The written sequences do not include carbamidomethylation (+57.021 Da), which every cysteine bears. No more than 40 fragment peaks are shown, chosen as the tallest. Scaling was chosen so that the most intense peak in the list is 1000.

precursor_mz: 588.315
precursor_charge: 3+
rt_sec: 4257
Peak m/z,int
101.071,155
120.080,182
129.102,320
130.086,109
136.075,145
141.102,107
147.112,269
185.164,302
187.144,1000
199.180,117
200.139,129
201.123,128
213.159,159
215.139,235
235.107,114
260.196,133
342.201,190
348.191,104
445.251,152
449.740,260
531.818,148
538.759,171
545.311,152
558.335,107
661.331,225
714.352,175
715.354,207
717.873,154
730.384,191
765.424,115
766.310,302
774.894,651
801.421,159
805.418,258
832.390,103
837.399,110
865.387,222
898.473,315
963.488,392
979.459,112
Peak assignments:
147.112	y1
260.196	y2
545.311	y5
661.331	y12^2
717.873	y13^2
774.894	y14^2
215.139	b2
129.102	y1-18
130.086	y1-17
187.144	a2
120.080	imm. F
Likeliest peptide: TLNIADREGTFPGMLK - 90%
Calculated mass: 1761.9084 Da | Share of listed intensity explained: 40% | Residues the ladder does not order: T1-L2, A5-F11, P12-M14
Further peaks fit a co-eluting peptide: HLGPDMDVPAGDIGVGGR, charge 3, m/z 588.29; its peaks: y5 445.251, y6 558.335, y8 730.384, y9 801.421, b8 865.387, y10 898.473

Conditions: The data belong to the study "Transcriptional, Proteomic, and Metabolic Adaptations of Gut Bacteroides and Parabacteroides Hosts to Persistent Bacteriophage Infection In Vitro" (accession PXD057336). Digested with trypsin. Setup: Orbitrap Exploris 480, HCD.